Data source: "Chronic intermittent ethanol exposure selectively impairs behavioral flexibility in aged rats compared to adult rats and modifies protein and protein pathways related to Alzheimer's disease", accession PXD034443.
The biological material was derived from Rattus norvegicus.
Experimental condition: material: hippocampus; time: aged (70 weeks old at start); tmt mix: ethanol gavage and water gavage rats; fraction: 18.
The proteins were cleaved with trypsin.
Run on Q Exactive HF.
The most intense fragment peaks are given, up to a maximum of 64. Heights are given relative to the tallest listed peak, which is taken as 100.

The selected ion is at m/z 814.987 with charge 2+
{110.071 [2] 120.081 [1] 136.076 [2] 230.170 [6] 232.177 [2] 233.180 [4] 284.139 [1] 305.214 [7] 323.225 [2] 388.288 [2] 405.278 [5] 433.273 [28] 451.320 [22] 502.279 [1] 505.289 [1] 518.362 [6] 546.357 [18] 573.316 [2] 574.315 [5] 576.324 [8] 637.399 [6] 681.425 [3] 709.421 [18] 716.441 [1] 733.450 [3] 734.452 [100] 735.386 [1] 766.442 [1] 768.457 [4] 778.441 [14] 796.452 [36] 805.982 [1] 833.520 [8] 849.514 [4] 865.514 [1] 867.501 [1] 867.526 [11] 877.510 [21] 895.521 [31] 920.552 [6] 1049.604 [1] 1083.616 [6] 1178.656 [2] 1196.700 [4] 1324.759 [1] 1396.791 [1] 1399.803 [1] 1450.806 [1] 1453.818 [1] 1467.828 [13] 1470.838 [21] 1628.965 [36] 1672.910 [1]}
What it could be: {"[TMTpro]-QIYSVPWK[TMTpro]": "99%"}
Mods: a TMTpro tag on the N-terminus and a TMTpro tag on K8
Chemical formula: C66[13C]14H123N13[15N]4O18
Explained intensity: 81%
Cleavages seen: 7 of 7
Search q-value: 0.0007
Protein: Cystatin-C (Cst3, P14841)
Location: 120-127
Taxon: Rattus norvegicus
Stretches of unproven order: none
Assigned peaks:
136.076: immonium Y
284.139: internal PW
305.214: tag ion
405.278: a1
433.273: b1
451.320: y1
518.362: a2
546.357: b2
637.399: y2
681.425: a3
709.421: b3
716.441: y3-H2O
734.452: y3
768.457: a4
778.441: b4-H2O
796.452: b4
805.982: precursor-H2O²⁺
833.520: y4
867.526: a5
877.510: b5-H2O
895.521: b5
920.552: y5
1083.616: y6
1178.656: b7
1196.700: y7
1628.965: precursor